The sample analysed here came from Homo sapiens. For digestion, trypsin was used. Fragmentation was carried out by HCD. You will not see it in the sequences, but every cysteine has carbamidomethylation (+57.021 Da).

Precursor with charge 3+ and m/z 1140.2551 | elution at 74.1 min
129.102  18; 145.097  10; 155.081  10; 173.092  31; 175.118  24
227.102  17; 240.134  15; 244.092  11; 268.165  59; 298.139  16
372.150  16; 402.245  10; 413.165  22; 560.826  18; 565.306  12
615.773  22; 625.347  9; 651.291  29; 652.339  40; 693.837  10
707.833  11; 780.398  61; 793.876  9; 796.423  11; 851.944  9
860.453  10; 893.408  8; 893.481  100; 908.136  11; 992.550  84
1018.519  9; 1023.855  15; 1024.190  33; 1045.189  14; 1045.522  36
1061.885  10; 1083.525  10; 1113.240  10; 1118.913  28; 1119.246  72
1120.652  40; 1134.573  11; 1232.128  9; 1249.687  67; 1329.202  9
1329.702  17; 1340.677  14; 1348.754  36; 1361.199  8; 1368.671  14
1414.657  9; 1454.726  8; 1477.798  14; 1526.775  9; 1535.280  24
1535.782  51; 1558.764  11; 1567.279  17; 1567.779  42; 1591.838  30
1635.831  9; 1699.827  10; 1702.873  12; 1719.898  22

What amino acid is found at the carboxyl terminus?
Arginine (R)

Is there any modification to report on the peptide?
Yes. What should be reported: oxidation on M14.

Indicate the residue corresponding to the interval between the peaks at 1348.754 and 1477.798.
Peak-to-peak difference 129.044; matches glutamate (E), residue mass 129.043.

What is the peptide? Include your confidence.
1) ATLPEADGERQSIM[Oxidation]AIQNEVEKVIQSYNIR, probability 99%

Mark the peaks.
y7 at 893.481, y8 at 992.550, p-CH4SO 3+ isotope at 1119.246, y10 at 1249.687, y6 at 780.398, b3-H2O at 268.165, y27-CH4SO 2+ isotope at 1535.782, y27 2+ isotope at 1567.779, y5 at 652.339, y9 at 1120.652, y11 at 1348.754, y27 3+ isotope at 1045.522, b2 at 173.092, y13 at 1591.838, p-CH4SO 3+ at 1118.913, y27-CH4SO 2+ at 1535.280, y1 at 175.118, PEAD internal at 413.165, y14 at 1719.898, y9 2+ at 560.826, y23-CH4SO 2+ isotope at 1329.702, y27 2+ at 1567.279, PE internal at 227.102, PEA internal at 298.139, QNE internal at 372.150, b13 at 1368.671, y27 3+ at 1045.189, a13 at 1340.677, y12 at 1477.798, y4 at 565.306, y14-NH3 at 1702.873, NE internal at 244.092, y27-NH3 2+ at 1558.764, p-NH3 3+ at 1134.573, y13 2+ at 796.423, y14 2+ at 860.453, b16 at 1699.827, b2-H2O at 155.081, y3 at 402.245, a2 at 145.097, y23-CH4SO 2+ at 1329.202, b16-CH4SO at 1635.831, y14-NH3 2+ at 851.944, y10 2+ at 625.347, b15 2+ at 793.876, y23 2+ at 1361.199